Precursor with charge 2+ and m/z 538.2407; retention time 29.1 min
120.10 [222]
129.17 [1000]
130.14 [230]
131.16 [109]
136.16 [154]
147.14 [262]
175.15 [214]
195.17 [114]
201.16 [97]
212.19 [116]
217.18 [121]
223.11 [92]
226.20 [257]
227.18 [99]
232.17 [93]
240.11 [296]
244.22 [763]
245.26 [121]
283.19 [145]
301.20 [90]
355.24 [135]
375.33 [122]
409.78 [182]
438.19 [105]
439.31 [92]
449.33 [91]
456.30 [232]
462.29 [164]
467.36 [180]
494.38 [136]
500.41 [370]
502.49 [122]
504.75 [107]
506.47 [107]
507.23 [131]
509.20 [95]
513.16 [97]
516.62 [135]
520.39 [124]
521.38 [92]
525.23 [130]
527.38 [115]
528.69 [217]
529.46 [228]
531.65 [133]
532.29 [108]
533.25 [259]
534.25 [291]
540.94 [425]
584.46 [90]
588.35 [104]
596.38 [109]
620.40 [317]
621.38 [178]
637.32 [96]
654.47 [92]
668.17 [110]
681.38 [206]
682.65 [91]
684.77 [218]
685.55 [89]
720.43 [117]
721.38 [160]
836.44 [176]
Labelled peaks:
mz,ion
147.14,y1
244.22,y2
375.33,y3
462.29,y4
533.25,y5
620.40,y6
721.38,y7
836.44,y8
240.11,b2
355.24,b3
456.30,b4
129.17,y1-H2O
226.20,y2-H2O
223.11,b2-NH3
438.19,b4-H2O
525.23,b5-H2O
212.19,a2
529.46,prec-H2O^2
Suggested sequence: (-17.03)-QQDTSASMPK
Confidence: 99%
Competing matches: none close
Calculated monoisotopic mass: 1074.4652 Da
Precursor error: +1.6 ppm
Explained intensity: 42%
Bond coverage: 8 of 9
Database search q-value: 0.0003
Protein match: MSL complex subunit 3 (MSL3, Q8N5Y2)
Residues: 374-383
Precursor neutral mass: 1074.467 Da
Order not fixed by the main ion series: Q1-Q2

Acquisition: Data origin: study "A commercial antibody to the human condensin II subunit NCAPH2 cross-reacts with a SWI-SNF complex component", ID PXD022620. The sample material stems from Homo sapiens. Sample details: extract: on-bead tryptic digest of immunoprecipitate; method: Orbitrap Fusion. Peptides were generated by digestion with trypsin. For these spectra the fragmentation method was HCD. The fragment scans are low resolution (about ±0.5 m/z).